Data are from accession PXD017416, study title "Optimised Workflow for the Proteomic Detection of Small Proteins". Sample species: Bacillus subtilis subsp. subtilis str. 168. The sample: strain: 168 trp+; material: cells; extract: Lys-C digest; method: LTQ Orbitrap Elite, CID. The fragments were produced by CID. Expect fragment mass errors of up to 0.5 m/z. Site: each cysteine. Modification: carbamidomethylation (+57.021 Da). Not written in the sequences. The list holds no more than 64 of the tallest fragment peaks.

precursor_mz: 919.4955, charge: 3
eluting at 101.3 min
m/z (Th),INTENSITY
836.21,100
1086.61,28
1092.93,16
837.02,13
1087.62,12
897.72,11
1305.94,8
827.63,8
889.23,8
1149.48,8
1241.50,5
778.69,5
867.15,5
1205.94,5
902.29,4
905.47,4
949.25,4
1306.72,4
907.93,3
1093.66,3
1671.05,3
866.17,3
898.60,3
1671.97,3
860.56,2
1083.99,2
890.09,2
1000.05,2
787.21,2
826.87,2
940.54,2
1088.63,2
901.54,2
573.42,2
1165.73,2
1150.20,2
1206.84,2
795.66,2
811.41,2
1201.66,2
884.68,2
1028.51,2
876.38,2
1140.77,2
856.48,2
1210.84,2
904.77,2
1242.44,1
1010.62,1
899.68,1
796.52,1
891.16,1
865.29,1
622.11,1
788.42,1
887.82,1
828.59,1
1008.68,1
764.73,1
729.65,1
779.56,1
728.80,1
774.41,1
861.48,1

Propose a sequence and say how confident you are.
{"NRLFNQRLAETLVDPETGEILAEK": 0.99}

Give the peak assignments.
860.56 (y(8)); 1086.61 (y(10)); 778.69 (b(13)++); 1671.05 (b(14)); 836.21 (b(14)++); 949.25 (b(16)++); 1092.93 (b(19)++); 1149.48 (b(20)++); 1205.94 (b(21)++); 1241.50 (b(22)++); 1305.94 (b(23)++); 901.54 (a(7)); 861.48 (y(8) isotope); 1087.62 (y(10) isotope); 1671.97 (b(14) isotope)